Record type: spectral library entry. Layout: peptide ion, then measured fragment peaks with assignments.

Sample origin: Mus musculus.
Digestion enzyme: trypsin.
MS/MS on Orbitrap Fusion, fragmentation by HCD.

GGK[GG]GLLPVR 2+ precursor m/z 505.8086
* 104.07 : 2
* 110.07 : 2
* 115.05 : 2 "b2+"
* 120.08 : 3
* 129.10 : 11
* 130.09 : 2
* 136.08 : 6
* 140.14 : 2
* 141.10 : 5
* 147.11 : 3
* 173.48 : 3
* 175.12 : 12 "y1+"
* 243.14 : 2
* 282.16 : 3
* 300.17 : 8 "internal GK[GG]"
* 339.18 : 2 "b3-H2O+"
* 354.21 : 7 "y3-NH3+"
* 357.19 : 22 "b3+"
* 371.24 : 37 "y3+"
* 385.26 : 2
* 391.76 : 3
* 413.25 : 5 "internal K[GG]GL"
* 414.21 : 3 "b4+"
* 418.99 : 6
* 419.99 : 4
* 420.28 : 7
* 423.73 : 3
* 427.23 : 2
* 448.79 : 13 "y7++"
* 470.26 : 100
* 477.30 : 3 "y8++"
* 484.32 : 19 "y4+"
* 488.27 : 8
* 526.33 : 3 "internal K[GG]GLL"
* 527.29 : 4 "b5+"
* 583.35 : 2
* 597.41 : 12 "y5+"
* 640.38 : 4 "b6+"
* 654.43 : 86 "y6+"
* 896.57 : 2 "y7+"
Conf.: 99%

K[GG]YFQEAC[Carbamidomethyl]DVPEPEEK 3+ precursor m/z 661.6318
* 120.08 : 9 "imm F"
* 129.10 : 5 "y1-H2O+"
* 133.04 : 10 "imm C(cam)"
* 136.08 : 9 "imm Y"
* 173.48 : 8
* 187.14 : 5
* 199.11 : 7 "internal PE-CO"
* 227.10 : 17 "internal PE"
* 228.13 : 12
* 258.14 : 7 "y2-H2O+"
* 276.06 : 16 "internal C[Carbamidomethyl]D"
* 276.16 : 10 "y2+"
* 311.17 : 9
* 329.18 : 12
* 356.15 : 13 "internal EPE"
* 364.68 : 15 "y6++"
* 406.20 : 6 "b2+"
* 502.25 : 85 "y4+"
* 553.28 : 11 "b3+"
* 582.24 : 6
* 589.33 : 5
* 613.28 : 9 "y5-H2O+"
* 631.29 : 6 "y5+"
* 681.34 : 11 "b4+"
* 717.40 : 10
* 728.35 : 100 "y6+"
* 793.35 : 6 "b5-NH3+"
* 810.38 : 23 "b5+"
* 827.42 : 10 "y7+"
* 863.41 : 8 "b6-H2O+"
* 864.40 : 7 "b6-NH3+"
* 880.45 : 44
* 881.43 : 33
* 882.42 : 9
* 942.45 : 9 "y8+"
* 993.54 : 11
* 1094.59 : 12
* 1095.57 : 8
* 1102.47 : 6 "y9+"
* 1156.48 : 22 "b8+"
Conf.: 99%